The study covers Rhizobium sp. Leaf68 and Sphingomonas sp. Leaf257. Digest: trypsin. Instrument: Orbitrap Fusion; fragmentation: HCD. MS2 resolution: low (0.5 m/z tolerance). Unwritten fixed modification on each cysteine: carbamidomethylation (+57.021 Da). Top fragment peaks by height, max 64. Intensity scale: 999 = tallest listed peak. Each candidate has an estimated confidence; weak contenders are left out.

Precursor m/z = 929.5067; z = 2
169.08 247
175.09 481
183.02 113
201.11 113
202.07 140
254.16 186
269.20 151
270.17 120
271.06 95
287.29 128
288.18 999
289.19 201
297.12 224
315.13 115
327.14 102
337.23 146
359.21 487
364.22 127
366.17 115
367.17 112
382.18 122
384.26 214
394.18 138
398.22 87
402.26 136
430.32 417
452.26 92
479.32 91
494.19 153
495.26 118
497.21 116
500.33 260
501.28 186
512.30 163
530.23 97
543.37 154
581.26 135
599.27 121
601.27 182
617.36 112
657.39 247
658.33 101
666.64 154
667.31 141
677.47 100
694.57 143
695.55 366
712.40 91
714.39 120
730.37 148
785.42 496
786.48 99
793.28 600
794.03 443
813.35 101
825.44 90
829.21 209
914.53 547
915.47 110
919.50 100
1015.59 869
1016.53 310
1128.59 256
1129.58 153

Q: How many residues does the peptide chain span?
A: 18 residues long.

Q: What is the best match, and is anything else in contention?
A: GGSLSQSLLTEQNLAAIR [confident]

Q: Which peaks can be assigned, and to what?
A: y1 = 175.09, y2 = 288.18, y3 = 359.21, y4 = 430.32, y5 = 543.37, y6 = 657.39, y7 = 785.42, y8 = 914.53, y9 = 1015.59, y10 = 1128.59, b3 = 202.07, b4 = 315.13, b5 = 402.26, b6 = 530.23, b7 = 617.36, b8 = 730.37, b4-H2O = 297.12, b5-H2O = 384.26, b6-H2O = 512.30, b7-H2O = 599.27, b8-H2O = 712.40, b9-H2O = 825.44, y6 iso1 = 658.33, y7 iso1 = 786.48, y8 iso1 = 915.47, y9 iso1 = 1016.53, y10 iso1 = 1129.58